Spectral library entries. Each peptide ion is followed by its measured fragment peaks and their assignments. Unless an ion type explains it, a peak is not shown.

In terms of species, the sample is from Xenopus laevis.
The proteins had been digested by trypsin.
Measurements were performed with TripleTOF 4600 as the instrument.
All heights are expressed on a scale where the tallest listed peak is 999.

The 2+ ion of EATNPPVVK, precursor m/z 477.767
m/z:216.097, intensity:58, id:internal TN
m/z:246.180, intensity:53, id:y_2
m/z:284.126, intensity:52, id:b_3-18
m/z:294.182, intensity:78, id:internal PPV
m/z:296.198, intensity:21, id:internal PVV
m/z:345.252, intensity:23, id:y_3
m/z:393.253, intensity:103, id:internal PPVV
m/z:398.168, intensity:54, id:b_4-18
m/z:442.302, intensity:95, id:y_4
m/z:495.221, intensity:15, id:b_5-18
m/z:539.359, intensity:999, id:y_5
m/z:653.408, intensity:146, id:y_6
m/z:691.334, intensity:15, id:b_7-18
m/z:754.443, intensity:26, id:y_7
Assignment confidence: secure, 99%

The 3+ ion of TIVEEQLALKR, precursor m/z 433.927
m/z:215.137, intensity:84, id:b_2
m/z:303.215, intensity:17, id:y_2
m/z:369.140, intensity:18, id:internal EEQ-18
m/z:387.154, intensity:11, id:internal EEQ
m/z:416.301, intensity:38, id:y_3
m/z:487.334, intensity:90, id:y_4
m/z:534.807, intensity:14, id:y_9-17^2
m/z:599.862, intensity:17, id:y_10^2
m/z:600.423, intensity:80, id:y_5
m/z:711.462, intensity:13, id:y_6-17
m/z:728.475, intensity:15, id:y_6
m/z:839.514, intensity:37, id:y_7-18
m/z:857.519, intensity:53, id:y_7
m/z:968.560, intensity:57, id:y_8-18
m/z:986.565, intensity:175, id:y_8
m/z:1085.637, intensity:999, id:y_9
m/z:1299.772, intensity:159, id:p
Assignment confidence: secure, 99%